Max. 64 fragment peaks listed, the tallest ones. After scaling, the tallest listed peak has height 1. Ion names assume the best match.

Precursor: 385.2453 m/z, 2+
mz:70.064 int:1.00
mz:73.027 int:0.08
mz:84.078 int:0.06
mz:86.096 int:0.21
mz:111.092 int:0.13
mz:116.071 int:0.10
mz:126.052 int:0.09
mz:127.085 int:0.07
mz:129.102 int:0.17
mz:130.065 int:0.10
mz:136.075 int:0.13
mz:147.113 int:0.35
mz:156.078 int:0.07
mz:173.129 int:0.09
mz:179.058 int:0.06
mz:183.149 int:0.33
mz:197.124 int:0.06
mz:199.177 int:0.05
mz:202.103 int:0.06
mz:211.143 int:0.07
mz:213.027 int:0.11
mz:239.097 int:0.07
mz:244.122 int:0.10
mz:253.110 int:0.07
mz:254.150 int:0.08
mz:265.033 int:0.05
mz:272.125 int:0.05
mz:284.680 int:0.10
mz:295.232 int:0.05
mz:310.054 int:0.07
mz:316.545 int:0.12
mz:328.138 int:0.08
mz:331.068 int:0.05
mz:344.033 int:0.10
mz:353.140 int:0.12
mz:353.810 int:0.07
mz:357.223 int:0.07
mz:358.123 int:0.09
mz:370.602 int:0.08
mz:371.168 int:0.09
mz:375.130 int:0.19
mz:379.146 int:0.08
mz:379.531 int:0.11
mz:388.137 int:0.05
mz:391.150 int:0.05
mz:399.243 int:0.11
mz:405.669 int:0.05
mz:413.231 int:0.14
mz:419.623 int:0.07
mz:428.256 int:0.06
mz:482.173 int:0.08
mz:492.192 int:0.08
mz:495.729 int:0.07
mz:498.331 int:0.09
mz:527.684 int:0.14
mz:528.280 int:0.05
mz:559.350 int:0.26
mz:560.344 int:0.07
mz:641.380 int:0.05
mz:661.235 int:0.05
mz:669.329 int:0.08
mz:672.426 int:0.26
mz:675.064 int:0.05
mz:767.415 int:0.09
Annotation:
m/z 147.113: y1 +K
m/z 559.350: y5
m/z 672.426: y6 +L
m/z 211.143: b2 +PL
m/z 129.102: y1-H2O
m/z 428.256: y4-H2O
m/z 183.149: a2
m/z 70.064: imm(P)
m/z 86.096: imm(L/I)
Ranked matches:
1) PLIEGLK, probability 80%
2) none of these, probability 20%
Measured neutral mass: 768.476 Da

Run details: Sample from Haloferax mediterranei ATCC 33500. Sample details: strain: R-4 (ATCC 33500); material: membrane fraction (detergent micelles); genotype: wild type; treatment: anaerobic with 50 mM nitrate (denitrifying); time: 6 days anaerobic incubation; medium: 20% salt water with 0.5% yeast extract; extract: Triton X-100 solubilised membrane proteins; method: reversed-phase peptide LC, positive ESI QTOF, Auto MS/MS. The proteins underwent trypsin digestion. The fragments were produced by CID.